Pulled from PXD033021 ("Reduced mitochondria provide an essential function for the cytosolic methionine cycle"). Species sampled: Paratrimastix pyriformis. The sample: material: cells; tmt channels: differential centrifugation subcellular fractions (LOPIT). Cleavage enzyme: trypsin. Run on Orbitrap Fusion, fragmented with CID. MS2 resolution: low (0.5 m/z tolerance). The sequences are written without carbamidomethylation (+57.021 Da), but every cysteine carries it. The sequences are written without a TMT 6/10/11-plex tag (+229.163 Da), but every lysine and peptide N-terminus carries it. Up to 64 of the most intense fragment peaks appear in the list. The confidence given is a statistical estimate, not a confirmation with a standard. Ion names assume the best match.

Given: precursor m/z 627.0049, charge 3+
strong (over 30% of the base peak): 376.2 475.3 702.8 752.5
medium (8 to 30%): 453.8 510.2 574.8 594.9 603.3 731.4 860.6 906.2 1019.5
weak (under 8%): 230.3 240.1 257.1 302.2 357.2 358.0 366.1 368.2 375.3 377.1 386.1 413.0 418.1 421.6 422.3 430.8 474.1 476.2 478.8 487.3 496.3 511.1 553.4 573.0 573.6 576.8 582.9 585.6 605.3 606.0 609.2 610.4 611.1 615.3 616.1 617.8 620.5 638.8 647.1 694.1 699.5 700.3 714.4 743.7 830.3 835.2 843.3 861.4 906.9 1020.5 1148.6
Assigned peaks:
376.2  y1 +K
475.3  y2 +V
603.3  y3 +Q
731.4  y4 +Q
860.6  y5 +E
487.3  y6(2+) +I
835.2  b5
906.2  b6 +A
453.8  b6(2+)
1019.5  b7 +I
510.2  b7(2+)
1148.6  b8 +E
574.8  b8(2+)
638.8  b9(2+) +Q
702.8  b10(2+) +Q
752.5  b11(2+) +V
714.4  y4-NH3
377.1  y1+i
476.2  y2+i
861.4  y5+i
1020.5  b7+i
Sequences that fit:
1. TDTCQAIEQQVK - 0.99
Molecular formula: C73[13C]8H137N19[15N]2O27S
Calculated monoisotopic mass: 1877.9923 Da
Precursor error: +0.3 ppm
Cleavages seen: 7 of 11
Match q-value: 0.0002
Protein match: EF-hand domain-containing protein (PAPYR_6433, A0ABQ8UF50)
Residues: 177-188
Species: Paratrimastix pyriformis
Neutral mass: 1877.993 Da
Residues whose order the peaks leave open: T1-Q5